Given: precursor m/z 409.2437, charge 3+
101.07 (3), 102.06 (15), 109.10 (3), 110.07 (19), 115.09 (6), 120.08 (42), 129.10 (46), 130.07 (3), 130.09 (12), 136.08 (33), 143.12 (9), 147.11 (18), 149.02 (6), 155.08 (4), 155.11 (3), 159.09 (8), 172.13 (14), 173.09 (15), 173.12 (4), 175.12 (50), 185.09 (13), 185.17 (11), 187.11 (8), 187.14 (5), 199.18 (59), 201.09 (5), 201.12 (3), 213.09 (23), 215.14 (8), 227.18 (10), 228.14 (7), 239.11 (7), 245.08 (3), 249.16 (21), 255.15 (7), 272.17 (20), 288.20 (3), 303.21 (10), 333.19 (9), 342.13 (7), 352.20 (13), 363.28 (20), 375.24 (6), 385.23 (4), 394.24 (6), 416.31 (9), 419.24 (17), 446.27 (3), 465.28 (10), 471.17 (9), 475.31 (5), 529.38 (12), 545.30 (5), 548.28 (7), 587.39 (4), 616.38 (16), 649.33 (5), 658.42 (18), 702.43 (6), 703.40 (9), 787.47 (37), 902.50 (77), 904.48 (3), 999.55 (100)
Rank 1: LLPDEELLKR
ID confidence: almost certain
Mods: none | Molecular formula: C55H96N14O17 | Calculated mass: 1224.7078 Da | Precursor mass error: +1.2 ppm | Explained intensity: 48% | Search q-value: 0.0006 | Source protein: Uncharacterized protein (Tb11.02.1290, Q386D3) | Position in protein: 152-161
Peak annotations:
* 175.12 = y1 +R
* 303.21 = y2 +K
* 416.31 = y3 +L
* 529.38 = y4 +L
* 658.42 = y5 +E
* 787.47 = y6 +E
* 394.24 = y6^2
* 902.50 = y7 +D
* 999.55 = y8 +P
* 227.18 = b2 +LL
* 385.23 = y6-18^2
* 199.18 = a2
* 185.09 = int. PD-28
* 213.09 = int. PD
* 245.08 = int. DE
* 342.13 = int. PDE
* 471.17 = int. PDEE
* 102.06 = immonium E

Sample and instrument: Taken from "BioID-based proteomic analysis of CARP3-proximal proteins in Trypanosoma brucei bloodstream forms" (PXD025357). Derived from Trypanosoma brucei. Experimental condition: material: cells; time: bloodstream form. Protease for the digest: trypsin. Analysis was carried out on Q Exactive. Multiply charged fragments may be listed at their singly charged m/z, since the data were charge-deconvoluted.